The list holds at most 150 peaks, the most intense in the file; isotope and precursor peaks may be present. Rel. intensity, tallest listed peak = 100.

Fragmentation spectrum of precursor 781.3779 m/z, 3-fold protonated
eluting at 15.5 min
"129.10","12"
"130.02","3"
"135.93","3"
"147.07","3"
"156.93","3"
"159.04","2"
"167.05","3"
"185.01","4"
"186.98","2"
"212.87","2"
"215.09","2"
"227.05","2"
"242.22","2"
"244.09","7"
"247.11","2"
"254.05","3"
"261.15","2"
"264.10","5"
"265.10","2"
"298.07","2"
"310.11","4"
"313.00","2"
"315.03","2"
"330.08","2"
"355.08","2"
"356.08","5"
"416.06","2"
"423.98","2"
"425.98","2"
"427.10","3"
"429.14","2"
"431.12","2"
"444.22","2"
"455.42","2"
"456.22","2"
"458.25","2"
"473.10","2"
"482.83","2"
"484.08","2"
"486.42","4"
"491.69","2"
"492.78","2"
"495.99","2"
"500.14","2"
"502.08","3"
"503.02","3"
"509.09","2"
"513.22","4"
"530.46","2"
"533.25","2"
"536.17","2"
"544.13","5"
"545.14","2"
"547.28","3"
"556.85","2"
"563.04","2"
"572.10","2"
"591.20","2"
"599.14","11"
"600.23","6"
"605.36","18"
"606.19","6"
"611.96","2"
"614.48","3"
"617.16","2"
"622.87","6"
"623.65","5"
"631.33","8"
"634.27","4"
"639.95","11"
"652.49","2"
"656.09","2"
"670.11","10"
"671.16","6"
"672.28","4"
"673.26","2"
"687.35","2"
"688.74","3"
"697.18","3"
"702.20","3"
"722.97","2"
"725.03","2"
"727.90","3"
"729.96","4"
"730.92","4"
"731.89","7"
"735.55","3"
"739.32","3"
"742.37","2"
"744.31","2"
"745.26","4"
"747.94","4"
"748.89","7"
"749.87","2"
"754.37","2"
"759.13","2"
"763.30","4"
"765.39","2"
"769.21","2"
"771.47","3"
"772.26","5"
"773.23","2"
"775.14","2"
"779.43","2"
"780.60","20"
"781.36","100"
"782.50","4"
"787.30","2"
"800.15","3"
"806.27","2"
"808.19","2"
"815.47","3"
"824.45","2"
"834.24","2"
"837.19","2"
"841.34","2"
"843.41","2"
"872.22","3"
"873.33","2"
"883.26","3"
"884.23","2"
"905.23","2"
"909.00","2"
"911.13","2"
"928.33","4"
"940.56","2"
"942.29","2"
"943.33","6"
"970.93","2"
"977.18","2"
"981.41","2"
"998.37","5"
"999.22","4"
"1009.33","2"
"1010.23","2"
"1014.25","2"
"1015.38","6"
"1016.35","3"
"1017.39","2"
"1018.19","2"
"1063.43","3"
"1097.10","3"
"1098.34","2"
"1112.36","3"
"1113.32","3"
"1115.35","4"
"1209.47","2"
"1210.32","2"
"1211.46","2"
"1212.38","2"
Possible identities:
- KSAEKPTDAAMDVDNVAPEEPK (prob. 99%)
Modified residues: none
Chemical formula: C98H160N26O38S
Theoretical neutral mass: 2341.1108 Da
Backbone bonds with an ion: 13 of 21
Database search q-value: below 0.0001
Source protein: Smallminded, isoform A (smid, Q9VS62)
Protein's organism: Drosophila melanogaster
Fragment ions:
- 599.14: y5
- 670.11: y6
- 244.09: y2
- 998.37: y9
- 544.13: b5
- 356.08: y3-NH3
- 999.22: y9 M+1
- 928.33: b9
- 147.07: y1
- 883.26: y8
- 502.08: y4
- 355.08: y3-H2O
- 742.37: b7
- 545.14: b5 M+1
- 484.08: y4-H2O
- 227.05: y2-NH3
- 787.30: b15^2+
- 769.21: y7
- 1212.38: y11
- 416.06: b4

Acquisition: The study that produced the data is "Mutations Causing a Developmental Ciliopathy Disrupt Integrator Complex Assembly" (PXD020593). The study covers Drosophila melanogaster and Homo sapiens. Conditions of this sample: strain: S2. Proteins were subjected to digestion with trypsin. MS instrument: Orbitrap Fusion. Expect fragment mass errors of up to 0.5 m/z.